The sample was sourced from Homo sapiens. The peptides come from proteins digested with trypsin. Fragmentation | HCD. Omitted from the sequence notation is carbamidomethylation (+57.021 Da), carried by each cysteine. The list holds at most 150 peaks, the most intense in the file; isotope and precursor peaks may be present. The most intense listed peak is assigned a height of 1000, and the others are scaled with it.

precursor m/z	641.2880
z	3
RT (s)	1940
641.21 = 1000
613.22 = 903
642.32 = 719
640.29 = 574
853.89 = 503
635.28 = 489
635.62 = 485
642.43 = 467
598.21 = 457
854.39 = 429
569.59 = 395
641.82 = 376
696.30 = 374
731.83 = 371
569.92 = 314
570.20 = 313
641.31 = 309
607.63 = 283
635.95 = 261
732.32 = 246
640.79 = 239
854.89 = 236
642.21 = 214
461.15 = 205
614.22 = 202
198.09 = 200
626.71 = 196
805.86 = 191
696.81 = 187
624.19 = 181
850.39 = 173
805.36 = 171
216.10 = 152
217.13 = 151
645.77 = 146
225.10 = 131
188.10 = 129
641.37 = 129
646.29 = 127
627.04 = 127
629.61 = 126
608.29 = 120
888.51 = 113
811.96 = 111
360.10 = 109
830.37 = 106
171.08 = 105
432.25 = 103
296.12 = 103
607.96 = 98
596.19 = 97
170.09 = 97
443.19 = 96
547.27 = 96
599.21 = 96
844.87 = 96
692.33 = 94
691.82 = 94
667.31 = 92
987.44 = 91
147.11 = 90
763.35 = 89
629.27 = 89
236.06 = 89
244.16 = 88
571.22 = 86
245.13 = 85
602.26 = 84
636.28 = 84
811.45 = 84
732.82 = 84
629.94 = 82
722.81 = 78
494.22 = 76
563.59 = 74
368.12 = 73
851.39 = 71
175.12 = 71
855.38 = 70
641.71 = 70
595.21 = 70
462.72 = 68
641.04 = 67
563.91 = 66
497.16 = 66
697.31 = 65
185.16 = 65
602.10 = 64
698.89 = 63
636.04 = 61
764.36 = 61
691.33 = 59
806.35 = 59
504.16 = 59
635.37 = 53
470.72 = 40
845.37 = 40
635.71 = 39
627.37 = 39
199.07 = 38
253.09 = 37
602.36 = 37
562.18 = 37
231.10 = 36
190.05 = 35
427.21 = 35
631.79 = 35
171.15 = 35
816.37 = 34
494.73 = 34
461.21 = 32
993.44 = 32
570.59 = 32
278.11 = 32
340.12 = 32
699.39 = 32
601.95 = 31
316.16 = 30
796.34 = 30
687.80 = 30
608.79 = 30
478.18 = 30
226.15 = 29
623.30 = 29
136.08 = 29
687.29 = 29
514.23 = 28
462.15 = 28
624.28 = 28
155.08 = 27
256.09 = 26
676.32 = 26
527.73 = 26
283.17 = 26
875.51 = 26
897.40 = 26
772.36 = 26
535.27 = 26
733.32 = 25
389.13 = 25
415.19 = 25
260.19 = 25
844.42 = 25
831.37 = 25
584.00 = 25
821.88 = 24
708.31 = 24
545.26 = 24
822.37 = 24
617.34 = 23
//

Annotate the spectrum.
ion	m/z
y1	175.12
y4	432.25
y5	547.27
y6	676.32
y7	763.35
y8	850.39
y9	987.44
y9++	494.22
y11++	602.26
y12++	645.77
y13++	696.30
y14++	731.83
y15++	805.36
y16++	853.89
y16+++	569.59
y17++	897.40
b2	216.10
b8	806.35
y13-H2O++	687.29
y13-NH3++	687.80
y14-H2O++	722.81
y15-H2O++	796.34
y16-H2O++	844.87
b2-H2O	198.09
b2-NH3	199.07
b3-NH3	296.12
b4-NH3	443.19
b5-NH3	514.23
b10-H2O++	527.73
a2	188.10
p-H2O+++	635.28
internal PFA	316.16
internal SEN(deam)G	389.13
y9++ 13C	494.73
y16+++ 13C	569.92
p-H2O+++ 13C	635.62
p-H2O+++ 13C2	635.95
p-H2O+++ 13C3	636.28
y13++ 13C	696.81
y13++ 13C2	697.31
y14++ 13C	732.32
y15++ 13C	805.86
y16-H2O++ 13C	845.37
y8 13C	851.39
y16++ 13C	854.39
y16++ 13C2	854.89

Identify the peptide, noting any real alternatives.
QSPFATSSEHSSEN(deam)GSLR (prob. 99%)